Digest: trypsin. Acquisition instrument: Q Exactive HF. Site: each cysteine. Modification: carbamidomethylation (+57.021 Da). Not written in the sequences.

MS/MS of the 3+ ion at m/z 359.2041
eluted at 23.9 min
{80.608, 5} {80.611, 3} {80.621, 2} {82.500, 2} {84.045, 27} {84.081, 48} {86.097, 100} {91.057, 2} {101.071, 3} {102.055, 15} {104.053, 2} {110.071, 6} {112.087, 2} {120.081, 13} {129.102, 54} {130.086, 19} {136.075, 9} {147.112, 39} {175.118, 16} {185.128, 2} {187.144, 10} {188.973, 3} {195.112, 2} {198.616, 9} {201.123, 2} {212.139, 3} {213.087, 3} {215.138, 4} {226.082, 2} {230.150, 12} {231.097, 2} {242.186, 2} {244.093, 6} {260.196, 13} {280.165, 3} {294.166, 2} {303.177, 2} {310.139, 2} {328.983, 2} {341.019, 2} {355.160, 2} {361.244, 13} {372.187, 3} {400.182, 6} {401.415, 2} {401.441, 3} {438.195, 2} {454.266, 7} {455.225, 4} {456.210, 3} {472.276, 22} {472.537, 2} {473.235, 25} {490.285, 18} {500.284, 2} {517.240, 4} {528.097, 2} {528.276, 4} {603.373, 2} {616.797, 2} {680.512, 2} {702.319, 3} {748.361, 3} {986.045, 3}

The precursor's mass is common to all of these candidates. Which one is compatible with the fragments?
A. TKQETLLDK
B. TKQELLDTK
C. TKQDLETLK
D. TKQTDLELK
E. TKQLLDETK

The answer is C. Compare the matched b and y ions: 2 for A, 2 for B, 7 for C, 3 for D and 2 for E.

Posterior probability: 99%
Annotated peaks: 147.112 is y1, 260.196 is y2, 361.244 is y3, 490.285 is y4, 603.373 is y5, 230.150 is b2, 473.235 is b4, 129.102 is y1-H2O, 130.086 is y1-NH3, 242.186 is y2-H2O, 472.276 is y4-H2O, 212.139 is b2-H2O, 455.225 is b4-H2O, 456.210 is b4-NH3, 187.144 is TL-CO internal, 213.087 is ET-H2O internal, 215.138 is TL internal, 231.097 is ET internal, 244.093 is QD internal, 372.187 is KQD internal, 84.045 is imm(E-H2O), 84.081 is imm(K-NH3), 86.097 is imm(L/I), 101.071 is imm(Q), 102.055 is imm(E)